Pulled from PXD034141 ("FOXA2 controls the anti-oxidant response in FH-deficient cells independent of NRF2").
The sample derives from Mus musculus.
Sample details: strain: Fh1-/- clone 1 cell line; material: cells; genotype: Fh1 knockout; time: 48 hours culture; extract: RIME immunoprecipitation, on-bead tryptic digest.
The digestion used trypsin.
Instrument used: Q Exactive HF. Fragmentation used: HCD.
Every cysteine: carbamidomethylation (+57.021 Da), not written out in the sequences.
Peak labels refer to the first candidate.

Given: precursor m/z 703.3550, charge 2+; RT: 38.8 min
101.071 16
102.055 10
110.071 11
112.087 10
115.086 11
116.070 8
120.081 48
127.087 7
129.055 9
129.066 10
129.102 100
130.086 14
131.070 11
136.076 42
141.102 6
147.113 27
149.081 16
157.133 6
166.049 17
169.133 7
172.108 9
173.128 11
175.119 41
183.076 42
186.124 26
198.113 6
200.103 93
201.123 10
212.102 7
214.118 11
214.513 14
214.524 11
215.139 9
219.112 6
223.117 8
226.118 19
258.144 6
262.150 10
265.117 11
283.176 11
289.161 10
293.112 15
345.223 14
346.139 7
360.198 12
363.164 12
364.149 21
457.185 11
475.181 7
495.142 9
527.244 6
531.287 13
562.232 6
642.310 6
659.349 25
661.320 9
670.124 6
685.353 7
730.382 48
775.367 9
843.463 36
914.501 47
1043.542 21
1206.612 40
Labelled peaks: y1 = 175.119; y2 = 289.161; y3 = 531.287; y4 = 659.349; y5 = 730.382; y6 = 843.463; y7 = 914.501; y8 = 1043.542; y9 = 1206.612; b2 = 200.103; b3 = 363.164; y4-NH3 = 642.310; b2-NH3 = 183.076; b3-NH3 = 346.139; b4-NH3 = 475.181; a2 = 172.108; internal YE-CO = 265.117; internal YE = 293.112; internal YEA = 364.149; imm. Q = 101.071; imm. E = 102.055; imm. R-NH3 = 112.087; imm. Y = 136.076
Putative peptide: AQYEALAQK[Glutaryl]NR, probability 0.90
Calculated mass: 1404.6997 Da; Bond coverage: 9 of 10; Protein: Keratin, type I cytoskeletal 18 (Krt18, P05784); Residues: 247-257; Order not fixed by the main ion series: A1-Q2